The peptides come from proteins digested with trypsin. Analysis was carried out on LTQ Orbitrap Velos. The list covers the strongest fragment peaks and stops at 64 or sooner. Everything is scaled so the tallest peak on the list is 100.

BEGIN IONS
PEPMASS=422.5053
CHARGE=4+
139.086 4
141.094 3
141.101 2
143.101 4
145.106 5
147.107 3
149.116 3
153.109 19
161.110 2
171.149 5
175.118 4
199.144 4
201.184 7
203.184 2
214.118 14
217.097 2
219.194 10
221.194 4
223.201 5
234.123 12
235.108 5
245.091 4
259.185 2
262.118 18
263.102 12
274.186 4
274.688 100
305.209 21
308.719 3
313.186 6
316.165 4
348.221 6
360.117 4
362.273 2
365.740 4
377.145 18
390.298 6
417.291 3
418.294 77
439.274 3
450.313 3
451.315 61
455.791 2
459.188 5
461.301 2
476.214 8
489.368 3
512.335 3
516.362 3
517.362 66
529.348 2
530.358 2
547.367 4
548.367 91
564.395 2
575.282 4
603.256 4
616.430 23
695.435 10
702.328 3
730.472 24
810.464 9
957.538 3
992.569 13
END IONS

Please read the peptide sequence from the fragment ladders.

The neutral mass calculated from the precursor m/z 422.5053 and charge 4+ is 1685.992 Da.

Starting from water plus a proton (19.018), the y series reads from the C-terminus:
y1 451.315: +432.297 = K(+304.21)
y2 548.367: +97.052 = P
y3 695.435: +147.068 = F
y4 810.464: +115.029 = D
y5 957.538: +147.074 = F
Subtract the last y ion from the whole peptide (MH+): 729.46 = a stretch that the mass alone does not identify

b ladder, read from the N-terminal end, beginning with a proton (1.007):
b1 418.294: +417.287 = L/I with the terminal +304.21
b2 517.362: +99.068 = V
b3 616.430: +99.068 = V
b4 730.472: +114.042 = N
b6 992.569: +262.097 = a gap that fits D + F, or M + M (order open)
From the last b ion up to MH+ less water: 676.42 = a stretch that the mass alone does not identify

It matches (itraq8)-IVVNFDFPK(itraq8), which is 1685.997 Da by calculation. Telling L from I takes more than these masses.

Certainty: 0.99
Peak annotations:
171.149	int VV-CO
199.144	int VV
214.118	int VN
234.123	int NF-CO
235.108	int FD-CO
262.118	int NF
263.102	int FD
274.688	y2++
305.209	whole tag
313.186	int VVN
348.221	y3++
377.145	int NFD
390.298	a1+
418.294	b1+
451.315	y1+
476.214	int VNFD
489.368	a2+
517.362	b2+
530.358	y2-H2O+
548.367	y2+
616.430	b3+
695.435	y3+
730.472	b4+
810.464	y4+
957.538	y5+
992.569	b6+